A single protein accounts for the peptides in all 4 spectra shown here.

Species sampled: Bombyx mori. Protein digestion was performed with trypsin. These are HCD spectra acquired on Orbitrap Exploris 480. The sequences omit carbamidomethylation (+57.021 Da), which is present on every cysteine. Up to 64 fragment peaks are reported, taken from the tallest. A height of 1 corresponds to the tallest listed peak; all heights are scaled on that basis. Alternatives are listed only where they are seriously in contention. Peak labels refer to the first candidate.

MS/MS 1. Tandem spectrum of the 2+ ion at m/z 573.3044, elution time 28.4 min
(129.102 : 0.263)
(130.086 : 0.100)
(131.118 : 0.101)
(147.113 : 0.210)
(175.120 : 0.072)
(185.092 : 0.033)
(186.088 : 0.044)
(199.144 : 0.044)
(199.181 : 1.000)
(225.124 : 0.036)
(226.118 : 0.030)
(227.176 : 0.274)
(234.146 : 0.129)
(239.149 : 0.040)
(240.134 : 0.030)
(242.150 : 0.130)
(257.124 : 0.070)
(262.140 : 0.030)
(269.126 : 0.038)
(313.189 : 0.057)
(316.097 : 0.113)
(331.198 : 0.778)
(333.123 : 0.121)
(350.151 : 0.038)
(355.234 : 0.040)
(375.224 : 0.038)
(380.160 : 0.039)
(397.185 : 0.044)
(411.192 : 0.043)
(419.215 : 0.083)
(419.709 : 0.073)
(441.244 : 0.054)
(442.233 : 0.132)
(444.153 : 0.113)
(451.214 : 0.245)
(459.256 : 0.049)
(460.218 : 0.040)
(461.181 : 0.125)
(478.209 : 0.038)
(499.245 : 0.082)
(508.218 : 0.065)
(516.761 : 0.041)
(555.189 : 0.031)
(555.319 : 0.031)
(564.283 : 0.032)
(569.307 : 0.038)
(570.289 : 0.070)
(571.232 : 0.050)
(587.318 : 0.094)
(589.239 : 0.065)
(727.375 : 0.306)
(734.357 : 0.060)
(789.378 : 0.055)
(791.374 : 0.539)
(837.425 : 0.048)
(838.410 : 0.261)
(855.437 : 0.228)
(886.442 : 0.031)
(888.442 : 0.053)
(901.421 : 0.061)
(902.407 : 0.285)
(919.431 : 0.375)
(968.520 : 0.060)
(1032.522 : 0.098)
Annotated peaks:
| m/z | ion |
|---|---|
| 147.113 | y1 +K |
| 234.146 | y2 +S |
| 331.198 | y3 +P |
| 459.256 | y4 +Q |
| 587.318 | y5 +Q |
| 734.357 | y6 +M(ox) |
| 791.374 | y7 +G |
| 919.431 | y8 +Q |
| 460.218 | y8^2+ |
| 1032.522 | y9 +L |
| 516.761 | y9^2+ |
| 227.176 | b2 +IL |
| 355.234 | b3 +Q |
| 129.102 | y1-H2O |
| 130.086 | y1-NH3 |
| 313.189 | y3-H2O |
| 441.244 | y4-H2O |
| 442.233 | y4-NH3 |
| 569.307 | y5-H2O |
| 570.289 | y5-NH3 |
| 727.375 | y7-CH4SO |
| 855.437 | y8-CH4SO |
| 901.421 | y8-H2O |
| 902.407 | y8-NH3 |
| 451.214 | y8-H2O^2+ |
| 968.520 | y9-CH4SO |
| 199.181 | a2 |
| 185.092 | internal-PS |
| 186.088 | internal-QG |
| 226.118 | internal-QP |
| 242.150 | internal-LQ |
| 257.124 | internal-QQ |
| 333.123 | internal-QGM(ox) |
| 461.181 | internal-QGM(ox)Q |
Peptide call: ILQGM(ox)QQPSK [99%]

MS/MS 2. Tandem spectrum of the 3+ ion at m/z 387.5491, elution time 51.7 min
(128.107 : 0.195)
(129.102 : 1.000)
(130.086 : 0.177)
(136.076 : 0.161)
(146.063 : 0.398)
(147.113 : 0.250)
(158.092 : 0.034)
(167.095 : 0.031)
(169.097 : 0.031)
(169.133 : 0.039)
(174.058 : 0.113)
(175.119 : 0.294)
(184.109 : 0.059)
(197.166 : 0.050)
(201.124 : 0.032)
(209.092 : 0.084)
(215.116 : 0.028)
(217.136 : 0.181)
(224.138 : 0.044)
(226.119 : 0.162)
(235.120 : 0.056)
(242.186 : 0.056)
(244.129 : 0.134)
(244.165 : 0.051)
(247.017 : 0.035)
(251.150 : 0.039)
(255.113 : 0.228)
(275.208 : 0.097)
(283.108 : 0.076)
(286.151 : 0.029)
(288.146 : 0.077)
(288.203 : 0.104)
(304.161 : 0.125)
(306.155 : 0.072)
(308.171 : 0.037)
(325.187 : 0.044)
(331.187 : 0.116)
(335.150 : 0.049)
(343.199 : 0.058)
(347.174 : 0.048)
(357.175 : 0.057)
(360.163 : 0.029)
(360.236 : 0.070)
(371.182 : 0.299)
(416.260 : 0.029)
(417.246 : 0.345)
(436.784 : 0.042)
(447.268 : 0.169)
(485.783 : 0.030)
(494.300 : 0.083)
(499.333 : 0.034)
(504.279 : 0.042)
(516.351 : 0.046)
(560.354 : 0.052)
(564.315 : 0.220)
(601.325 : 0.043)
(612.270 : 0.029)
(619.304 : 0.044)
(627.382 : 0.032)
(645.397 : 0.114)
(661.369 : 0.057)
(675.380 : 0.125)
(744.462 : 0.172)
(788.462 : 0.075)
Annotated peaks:
| m/z | ion |
|---|---|
| 147.113 | y1 +K |
| 275.208 | y2 +K |
| 516.351 | y4 +QL |
| 645.397 | y5 +E |
| 744.462 | y6 +V |
| 436.784 | y7^2+ +K |
| 494.300 | y8^2+ +D |
| 174.058 | b1 +(ac)-M |
| 209.092 | b3^2+ +DK |
| 129.102 | y1-H2O |
| 130.086 | y1-NH3 |
| 627.382 | y5-H2O |
| 485.783 | y8-NH3^2+ |
| 146.063 | a1 |
| 343.199 | internal-DKV |
| 357.175 | internal-VEQ |
Peptide call: (ac)-MDKVEQLKK [99%]

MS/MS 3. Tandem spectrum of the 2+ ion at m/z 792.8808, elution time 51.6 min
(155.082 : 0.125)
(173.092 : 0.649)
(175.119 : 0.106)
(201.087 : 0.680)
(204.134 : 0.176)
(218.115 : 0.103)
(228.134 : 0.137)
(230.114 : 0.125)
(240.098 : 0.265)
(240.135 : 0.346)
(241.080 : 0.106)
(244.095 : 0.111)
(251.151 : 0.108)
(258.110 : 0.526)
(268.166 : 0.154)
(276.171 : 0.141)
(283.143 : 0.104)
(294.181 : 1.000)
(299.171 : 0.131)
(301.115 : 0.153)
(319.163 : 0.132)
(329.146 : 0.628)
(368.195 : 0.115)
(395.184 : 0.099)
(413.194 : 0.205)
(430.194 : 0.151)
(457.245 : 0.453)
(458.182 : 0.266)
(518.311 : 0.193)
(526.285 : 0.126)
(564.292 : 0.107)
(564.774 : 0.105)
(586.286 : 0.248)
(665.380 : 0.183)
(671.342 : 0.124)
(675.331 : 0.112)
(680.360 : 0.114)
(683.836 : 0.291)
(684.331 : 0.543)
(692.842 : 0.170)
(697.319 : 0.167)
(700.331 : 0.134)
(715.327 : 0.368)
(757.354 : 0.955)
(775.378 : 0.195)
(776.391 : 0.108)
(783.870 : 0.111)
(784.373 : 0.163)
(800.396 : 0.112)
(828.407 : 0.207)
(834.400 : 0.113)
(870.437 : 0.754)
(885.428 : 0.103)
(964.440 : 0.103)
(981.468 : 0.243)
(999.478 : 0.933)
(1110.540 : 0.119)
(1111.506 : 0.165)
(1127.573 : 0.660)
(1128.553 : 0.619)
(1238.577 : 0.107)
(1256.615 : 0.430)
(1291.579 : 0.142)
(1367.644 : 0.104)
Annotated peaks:
| m/z | ion |
|---|---|
| 294.181 | y2 +FK |
| 457.245 | y3 +Y |
| 700.331 | y5 +NE |
| 757.354 | y6 +G |
| 870.437 | y7 +L |
| 1127.573 | y9 +KE |
| 564.292 | y9^2+ |
| 1256.615 | y10 +E |
| 692.842 | y11^2+ +Q |
| 201.087 | b2 +AE |
| 329.146 | b3 +Q |
| 586.286 | b5 +EK |
| 715.327 | b6 +E |
| 828.407 | b7 +L |
| 885.428 | b8 +G |
| 999.478 | b9 +N |
| 1291.579 | b11 +EY |
| 276.171 | y2-H2O |
| 1110.540 | y9-NH3 |
| 1367.644 | y11-NH3 |
| 683.836 | y11-H2O^2+ |
| 684.331 | y11-NH3^2+ |
| 697.319 | b6-H2O |
| 981.468 | b9-H2O |
| 173.092 | a2 |
| 783.870 | p-H2O^2+ |
| 784.373 | p-NH3^2+ |
| 230.114 | internal-EQ-CO |
| 240.098 | internal-EQ-H2O |
| 244.095 | internal-NE |
| 258.110 | internal-EQ |
| 301.115 | internal-GNE |
Peptide call: AEQEKELGNEYFK [99%]

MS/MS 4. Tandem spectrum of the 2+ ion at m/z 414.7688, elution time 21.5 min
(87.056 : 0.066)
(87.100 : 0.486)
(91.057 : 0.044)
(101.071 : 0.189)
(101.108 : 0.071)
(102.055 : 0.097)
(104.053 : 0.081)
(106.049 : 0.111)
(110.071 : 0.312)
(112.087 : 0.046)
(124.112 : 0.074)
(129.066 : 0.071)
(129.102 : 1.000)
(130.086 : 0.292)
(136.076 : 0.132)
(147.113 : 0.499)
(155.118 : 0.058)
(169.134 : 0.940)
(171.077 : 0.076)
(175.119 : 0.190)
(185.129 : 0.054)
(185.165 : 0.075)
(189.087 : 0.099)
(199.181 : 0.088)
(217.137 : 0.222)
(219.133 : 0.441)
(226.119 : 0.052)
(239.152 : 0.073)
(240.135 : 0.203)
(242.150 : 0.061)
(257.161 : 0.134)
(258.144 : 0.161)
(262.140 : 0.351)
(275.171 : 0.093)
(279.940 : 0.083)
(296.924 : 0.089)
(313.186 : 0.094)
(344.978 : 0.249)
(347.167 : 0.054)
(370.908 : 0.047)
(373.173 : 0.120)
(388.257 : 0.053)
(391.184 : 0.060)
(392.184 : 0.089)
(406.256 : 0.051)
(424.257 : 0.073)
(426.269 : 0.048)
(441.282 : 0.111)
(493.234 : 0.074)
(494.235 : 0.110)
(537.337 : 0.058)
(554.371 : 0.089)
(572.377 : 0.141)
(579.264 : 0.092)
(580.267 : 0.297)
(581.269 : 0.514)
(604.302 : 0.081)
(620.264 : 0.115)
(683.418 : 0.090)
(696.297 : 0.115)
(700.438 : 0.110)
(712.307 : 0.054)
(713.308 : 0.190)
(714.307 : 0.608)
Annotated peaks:
| m/z | ion |
|---|---|
| 147.113 | y1 +K |
| 275.171 | y2 +Q |
| 388.257 | y3 +I |
| 572.377 | y5 +AL |
| 700.438 | y6 +Q |
| 257.161 | b2 +KQ |
| 441.282 | b4 +AL |
| 554.371 | b5 +I |
| 129.102 | y1-H2O |
| 130.086 | y1-NH3 |
| 258.144 | y2-NH3 |
| 683.418 | y6-NH3 |
| 239.152 | b2-H2O |
| 240.135 | b2-NH3 |
| 424.257 | b4-NH3 |
| 537.337 | b5-NH3 |
| 101.108 | a1 |
| 406.256 | p-NH3^2+ |
| 313.186 | internal-QAL |
| 426.269 | internal-QALI |
| 101.071 | Imm-Q |
Peptide call: KQALIQK [99%]

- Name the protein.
  Stress-induced-phosphoprotein 1 (HOP, Q5CCL7).

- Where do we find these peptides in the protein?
  MDKVEQLKK (1-9), KQALIQK (224-230), AEQEKELGNEYFK (361-373), ILQGMQQPSK (438-447).

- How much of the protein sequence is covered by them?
  Coverage 7% (39/541 residues).